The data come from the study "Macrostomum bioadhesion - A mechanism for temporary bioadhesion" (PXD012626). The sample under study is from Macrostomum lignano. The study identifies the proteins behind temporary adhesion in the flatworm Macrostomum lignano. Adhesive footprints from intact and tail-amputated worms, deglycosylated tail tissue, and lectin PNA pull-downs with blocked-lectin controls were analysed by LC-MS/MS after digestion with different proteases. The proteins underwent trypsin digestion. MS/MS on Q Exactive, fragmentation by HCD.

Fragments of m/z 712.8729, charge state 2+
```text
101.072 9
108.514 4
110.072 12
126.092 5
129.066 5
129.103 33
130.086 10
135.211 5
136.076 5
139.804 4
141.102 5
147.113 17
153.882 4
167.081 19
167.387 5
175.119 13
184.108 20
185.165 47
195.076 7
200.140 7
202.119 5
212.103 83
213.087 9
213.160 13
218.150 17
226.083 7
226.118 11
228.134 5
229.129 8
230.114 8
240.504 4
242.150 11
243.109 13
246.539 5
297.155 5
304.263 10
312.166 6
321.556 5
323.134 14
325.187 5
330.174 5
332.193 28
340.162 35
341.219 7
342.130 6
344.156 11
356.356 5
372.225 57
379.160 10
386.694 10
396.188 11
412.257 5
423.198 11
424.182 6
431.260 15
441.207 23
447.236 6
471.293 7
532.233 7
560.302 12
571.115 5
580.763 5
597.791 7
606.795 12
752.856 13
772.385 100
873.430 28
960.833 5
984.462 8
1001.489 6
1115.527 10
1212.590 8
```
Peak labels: [(147.113, "y1 +K"), (218.150, "y2 +A"), (332.193, "y3 +N"), (431.260, "y4 +V"), (560.302, "y5 +E"), (772.385, "y7 +PD"), (386.694, "y7 2+"), (873.430, "y8 +T"), (1001.489, "y9 +Q"), (1115.527, "y10 +N"), (1212.590, "y11 +P"), (606.795, "y11 2+"), (213.160, "b2 +IV"), (129.103, "y1-H2O"), (130.086, "y1-NH3"), (200.140, "y2-H2O"), (984.462, "y9-NH3"), (597.791, "y11-H2O 2+"), (185.165, "a2"), (340.162, "internal PNQ"), (342.130, "internal PDE"), (344.156, "internal NQT"), (441.207, "internal PNQT"), (101.072, "immonium Q")]
Suggested sequence: IVPNQTPDEVNAK (99%)
Mods: none | Formula: C61H101N17O22 | Matched intensity: 49% | Bonds covered: 10 of 12 | Neutral mass: 1423.731 Da | Order not shown by the fragments: I1-V2, P7-D8